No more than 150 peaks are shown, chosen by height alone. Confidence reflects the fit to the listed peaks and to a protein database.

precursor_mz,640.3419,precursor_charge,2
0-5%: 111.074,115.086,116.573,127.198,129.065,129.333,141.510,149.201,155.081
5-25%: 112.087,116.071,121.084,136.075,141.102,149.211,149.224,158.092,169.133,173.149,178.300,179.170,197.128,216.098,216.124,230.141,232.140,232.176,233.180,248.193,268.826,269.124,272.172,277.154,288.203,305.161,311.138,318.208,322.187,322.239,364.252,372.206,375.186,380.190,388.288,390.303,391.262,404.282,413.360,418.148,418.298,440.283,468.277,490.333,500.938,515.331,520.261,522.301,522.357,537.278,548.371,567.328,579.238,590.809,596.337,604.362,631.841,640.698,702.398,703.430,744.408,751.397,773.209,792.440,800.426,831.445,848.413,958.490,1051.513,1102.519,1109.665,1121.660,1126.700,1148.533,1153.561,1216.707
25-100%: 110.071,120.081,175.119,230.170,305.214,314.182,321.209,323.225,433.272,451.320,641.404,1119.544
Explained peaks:
175.12: y1 +R
322.19: y2 +F
537.28: y4 +SQ
433.27: b1 +(+304.21)-Q
596.34: b2 +Y
958.49: b5 +FSQ
158.09: y1-NH3
305.16: y2-NH3
112.09: imm. R-NH3
120.08: imm. F
136.08: imm. Y
305.21: tag ion
121.08: imm. F isotope
Proposed peptide: (+304.21)-QYFSQFR
Posterior probability: 90%
Alternative assignments: none in contention
PTMs: a TMTpro tag on the N-terminus
Precursor error: +0.8 ppm
Explained intensity: 22%
Backbone bonds with an ion: 5 of 6
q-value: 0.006
Source protein: Cytoglobin (Cygb, Q9CX80)
Protein positions: 58-64

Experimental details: The sample was taken from Mus musculus. Sample details: strain: C57BL/6J; genotype: wild type; mixed in run: ages 6, 15, 24 and 30 months. The proteins underwent trypsin digestion. The instrument in this experiment was Orbitrap Fusion Lumos.